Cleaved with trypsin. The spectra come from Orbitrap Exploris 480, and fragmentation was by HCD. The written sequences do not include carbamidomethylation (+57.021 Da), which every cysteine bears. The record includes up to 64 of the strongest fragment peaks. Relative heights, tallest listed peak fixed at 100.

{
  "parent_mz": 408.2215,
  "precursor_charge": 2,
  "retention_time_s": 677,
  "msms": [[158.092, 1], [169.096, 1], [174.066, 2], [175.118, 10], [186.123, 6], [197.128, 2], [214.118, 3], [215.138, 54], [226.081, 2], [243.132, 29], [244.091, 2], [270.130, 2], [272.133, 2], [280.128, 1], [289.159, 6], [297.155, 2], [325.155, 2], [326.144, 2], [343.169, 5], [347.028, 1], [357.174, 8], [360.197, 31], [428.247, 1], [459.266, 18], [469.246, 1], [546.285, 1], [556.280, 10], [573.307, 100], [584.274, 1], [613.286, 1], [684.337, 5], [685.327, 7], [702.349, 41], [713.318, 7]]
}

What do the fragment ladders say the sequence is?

The uncharged mass of the precursor at m/z 408.2215 (2+) is 814.428 Da.

The y ions, taken from the C-terminus, build up from water plus a proton (19.018):
y1 175.118: +156.100 = R
y2 289.159: +114.041 = N
y3 360.197: +71.038 = A
y4 459.266: +99.069 = V
y5 573.307: +114.041 = N
y6 702.349: +129.042 = E
What is left from the last y ion to MH+: 113.09 = L/I

b ions, from the N-terminus, starting at a proton (1.007):
b2 243.132: +242.125 = a mass that would fit E + L/I, or K + N
b3 357.174: +114.042 = N

The sequence assigned to this spectrum is LENVANR, and its computed mass is 814.430 Da. Caveat: nothing in these steps tells L from I.

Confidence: 99%
Fragment ions:
- 175.118: y1
- 289.159: y2
- 360.197: y3
- 459.266: y4
- 573.307: y5
- 702.349: y6
- 243.132: b2
- 357.174: b3
- 158.092: y1-NH3
- 272.133: y2-NH3
- 343.169: y3-NH3
- 556.280: y5-NH3
- 684.337: y6-H2O
- 685.327: y6-NH3
- 215.138: a2
- 186.123: internal NV-CO
- 214.118: internal NV
- 226.081: internal EN-H2O
- 244.091: internal EN